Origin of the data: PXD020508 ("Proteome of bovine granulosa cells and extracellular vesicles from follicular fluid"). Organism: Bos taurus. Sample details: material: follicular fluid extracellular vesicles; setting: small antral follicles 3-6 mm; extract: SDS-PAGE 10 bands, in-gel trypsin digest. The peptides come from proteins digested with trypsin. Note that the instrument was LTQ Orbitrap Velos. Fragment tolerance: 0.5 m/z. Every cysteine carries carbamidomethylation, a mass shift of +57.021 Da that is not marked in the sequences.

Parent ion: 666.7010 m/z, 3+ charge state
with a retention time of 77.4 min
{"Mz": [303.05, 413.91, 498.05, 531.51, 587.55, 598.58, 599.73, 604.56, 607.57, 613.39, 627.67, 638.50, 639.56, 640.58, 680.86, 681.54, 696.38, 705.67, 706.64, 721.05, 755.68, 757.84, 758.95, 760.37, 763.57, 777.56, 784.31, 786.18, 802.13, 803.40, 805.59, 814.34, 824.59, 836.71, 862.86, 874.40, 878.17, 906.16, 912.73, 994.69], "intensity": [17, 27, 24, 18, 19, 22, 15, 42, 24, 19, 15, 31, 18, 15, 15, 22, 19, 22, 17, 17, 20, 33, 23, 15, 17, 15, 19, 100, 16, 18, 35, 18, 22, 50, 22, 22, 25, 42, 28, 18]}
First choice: GLRTPLWIGLASEEGSRR 90%
Mods: none
Formula: C87H144N28O26
Precursor mass error: +0.3 ppm
Share of listed intensity explained: 40%
Bonds covered: 8 of 17
Organism: Bos taurus
Neutral mass: 1997.081 Da
Annotated peaks:
| m/z | ion |
|---|---|
| 604.56 | y5 |
| 531.51 | y10^2+ |
| 680.86 | y12^2+ |
| 786.18 | y14^2+ |
| 836.71 | y15^2+ |
| 638.50 | b6 |
| 824.59 | b7 |
| 994.69 | b9 |
| 498.05 | b9^2+ |
| 912.73 | b17^2+ |
| 803.40 | y7-NH3 |
| 874.40 | y8-NH3 |